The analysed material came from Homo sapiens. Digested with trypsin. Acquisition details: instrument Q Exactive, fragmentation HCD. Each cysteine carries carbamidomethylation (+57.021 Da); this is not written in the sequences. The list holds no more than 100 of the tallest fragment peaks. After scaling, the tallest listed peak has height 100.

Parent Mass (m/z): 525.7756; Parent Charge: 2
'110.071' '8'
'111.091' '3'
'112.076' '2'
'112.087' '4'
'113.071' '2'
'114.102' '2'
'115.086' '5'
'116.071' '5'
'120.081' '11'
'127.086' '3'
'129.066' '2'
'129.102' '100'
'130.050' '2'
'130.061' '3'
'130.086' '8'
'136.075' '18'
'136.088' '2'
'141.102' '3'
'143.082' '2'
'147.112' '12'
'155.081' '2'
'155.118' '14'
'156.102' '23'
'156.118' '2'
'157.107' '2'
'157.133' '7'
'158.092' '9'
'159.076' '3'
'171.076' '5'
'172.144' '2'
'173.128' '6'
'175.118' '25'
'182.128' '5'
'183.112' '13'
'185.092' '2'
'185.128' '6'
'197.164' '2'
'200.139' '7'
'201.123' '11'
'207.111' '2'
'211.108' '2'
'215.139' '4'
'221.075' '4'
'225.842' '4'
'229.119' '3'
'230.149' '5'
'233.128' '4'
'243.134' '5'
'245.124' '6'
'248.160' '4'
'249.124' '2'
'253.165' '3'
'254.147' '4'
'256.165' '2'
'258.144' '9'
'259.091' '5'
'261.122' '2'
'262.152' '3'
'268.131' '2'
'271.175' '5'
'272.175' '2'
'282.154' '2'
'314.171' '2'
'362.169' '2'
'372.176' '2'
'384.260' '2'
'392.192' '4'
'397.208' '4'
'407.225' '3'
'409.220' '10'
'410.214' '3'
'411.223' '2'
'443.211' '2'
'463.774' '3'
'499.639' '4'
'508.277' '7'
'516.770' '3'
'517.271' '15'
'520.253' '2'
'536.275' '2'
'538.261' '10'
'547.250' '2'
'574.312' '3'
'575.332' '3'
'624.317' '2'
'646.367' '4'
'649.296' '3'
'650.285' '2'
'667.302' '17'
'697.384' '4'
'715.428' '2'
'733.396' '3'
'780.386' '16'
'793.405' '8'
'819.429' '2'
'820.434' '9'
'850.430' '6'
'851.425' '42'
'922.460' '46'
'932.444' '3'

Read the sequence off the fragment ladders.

The uncharged mass of the precursor at m/z 525.7756 (2+) is 1049.537 Da.

y series, reading in from the C-terminus, initial value water plus a proton (19.018):
y1 175.118: +156.100 = R
y2 262.152: +87.034 = S
y3 409.220: +147.068 = F
y4 538.261: +129.041 = E
y5 667.302: +129.041 = E
y6 780.386: +113.084 = L/I
y7 851.425: +71.039 = A
y8 922.460: +71.035 = A
From the last y ion to the whole peptide (MH+): 128.08 = K

b series read N-terminus first; origin at a proton (1.007):
b2 200.139: +199.132 = a mass that would fit A + K
b3 271.175: +71.036 = A
b4 384.260: +113.085 = L/I

With a calculated mass of 1049.551 Da, KAALEEFSR is the matched peptide. The steps do not tell L from I, so the letters chosen there are not shown by the ladders.

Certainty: 90%
Assignments:
m/z 922.460: y8
m/z 851.425: y7
m/z 175.118: y1
m/z 667.302: y5
m/z 780.386: y6
m/z 517.271: p-NH3(2+)
m/z 183.112: b2-NH3
m/z 120.081: imm F
m/z 538.261: y4
m/z 409.220: y3
m/z 158.092: y1-NH3
m/z 200.139: b2
m/z 245.124: y2-NH3
m/z 182.128: b2-H2O
m/z 271.175: b3
m/z 112.087: imm R-NH3
m/z 392.192: y3-NH3
m/z 254.147: b3-NH3
m/z 253.165: b3-H2O
m/z 516.770: p-H2O(2+)
m/z 649.296: y5-H2O
m/z 262.152: y2
m/z 256.165: internal AAL
m/z 314.171: internal ALE
m/z 520.253: y4-H2O
m/z 384.260: b4
m/z 443.211: internal ALEE
m/z 261.122: y4-NH3(2+)
m/z 372.176: internal LEE
m/z 157.107: y1-H2O
m/z 172.144: a2